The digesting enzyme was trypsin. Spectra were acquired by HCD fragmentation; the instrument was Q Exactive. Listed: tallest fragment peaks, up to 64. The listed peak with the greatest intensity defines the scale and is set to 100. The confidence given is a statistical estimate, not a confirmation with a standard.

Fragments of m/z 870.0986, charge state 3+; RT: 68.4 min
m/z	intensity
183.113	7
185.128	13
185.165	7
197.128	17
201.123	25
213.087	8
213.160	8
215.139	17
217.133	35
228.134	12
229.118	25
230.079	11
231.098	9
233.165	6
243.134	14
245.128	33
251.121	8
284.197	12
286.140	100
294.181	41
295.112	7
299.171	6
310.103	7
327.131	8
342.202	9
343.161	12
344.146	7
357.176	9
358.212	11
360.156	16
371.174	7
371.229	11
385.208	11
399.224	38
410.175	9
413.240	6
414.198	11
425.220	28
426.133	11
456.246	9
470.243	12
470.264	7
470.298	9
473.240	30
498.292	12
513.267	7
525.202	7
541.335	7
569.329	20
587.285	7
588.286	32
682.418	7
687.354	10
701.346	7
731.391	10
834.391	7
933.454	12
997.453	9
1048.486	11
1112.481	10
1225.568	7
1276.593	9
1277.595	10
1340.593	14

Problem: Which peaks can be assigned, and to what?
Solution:
internal IVA	284.197
b3	286.140
y2	294.181
internal AIN	299.171
internal NDP	327.131
internal VEI	342.202
internal IND	343.161
internal DLD	344.146
internal PFI	358.212
internal DPF	360.156
a4	371.229
b4	399.224
internal YM[+15.9949]V	410.175
internal EIVA	413.240
internal AIND	414.198
y3	425.220
internal DYM[+15.9949]	426.133
a5	470.298
internal DPFI	473.240
b5	498.292
internal DYM[+15.9949]V	525.202
a6	541.335
b6	569.329
y4	588.286
b7	682.418
y5	687.354
internal PFIDLD	701.346
y6	834.391
y7-CH4SO	933.454
y7	997.453
y8-CH4SO	1048.486
y8	1112.481
y9	1225.568
y10-CH4SO	1276.593
y10-CH4SO iso1	1277.595
y10	1340.593

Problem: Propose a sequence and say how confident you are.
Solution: GVEIVAINDPFIDLDYM[+15.9949]VYMFK
Conf.: high

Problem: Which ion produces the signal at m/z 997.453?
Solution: The annotation at m/z 997.453 is y7, which stands for the last 7 residues (YMVYMFK), charge 1+.

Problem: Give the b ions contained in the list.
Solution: b3, b4, b5, b6 and b7.

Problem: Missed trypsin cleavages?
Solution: Zero missed sites.